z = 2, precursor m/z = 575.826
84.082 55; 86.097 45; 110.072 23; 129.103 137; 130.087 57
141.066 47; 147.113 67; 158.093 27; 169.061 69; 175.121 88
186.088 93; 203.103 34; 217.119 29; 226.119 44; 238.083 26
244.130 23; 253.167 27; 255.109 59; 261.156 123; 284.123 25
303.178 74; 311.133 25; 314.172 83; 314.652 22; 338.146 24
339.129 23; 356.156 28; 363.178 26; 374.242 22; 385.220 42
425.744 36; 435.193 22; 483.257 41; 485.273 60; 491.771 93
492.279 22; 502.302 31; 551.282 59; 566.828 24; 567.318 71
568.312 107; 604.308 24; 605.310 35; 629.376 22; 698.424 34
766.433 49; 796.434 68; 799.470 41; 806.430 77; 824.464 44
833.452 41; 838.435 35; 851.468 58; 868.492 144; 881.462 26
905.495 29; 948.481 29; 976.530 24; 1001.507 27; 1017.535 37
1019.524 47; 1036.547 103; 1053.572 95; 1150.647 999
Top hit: LRDHGLNVAR
Confidence: 0.90
Elemental formula: C48H83N19O14 | Calculated mass: 1149.6367 Da | Matched intensity: 38% | Backbone bonds with an ion: 6 of 9 | From protein: Pyruvate kinase (SMACR_04927, A0A8S8ZME6) | Location: 53-62 | Measured neutral mass: 1149.637 Da | Residues the ladder does not order: L1-R2, G5-N7
Ions assigned: 86.097 (immonium L/I) | 110.072 (immonium H) | 158.093 (y1-NH3) | 175.121 (y1) | 253.167 (b2-NH3) | 385.220 (b3) | 566.828 (parent-H2O++) | 567.318 (parent-NH3++) | 629.376 (y6) | 766.433 (y7) | 806.430 (b7) | 881.462 (y8) | 905.495 (b8) | 976.530 (b9) | 1150.647 (parent)

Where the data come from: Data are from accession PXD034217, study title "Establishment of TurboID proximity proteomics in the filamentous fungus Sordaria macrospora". This one is from Sordaria macrospora. Experimental condition: material: mycelium; medium: Sordaria Westergaard's medium with 50 nM biotin and 40 mg/L arginine; time: 4 days growth; treatment: biotin boost 10 µM, 30 min; extract: biotin affinity purification (Strep-Tactin). Proteolysis: trypsin. Acquired on Q Exactive HF. Note that fragments of known charge are reported as if singly charged.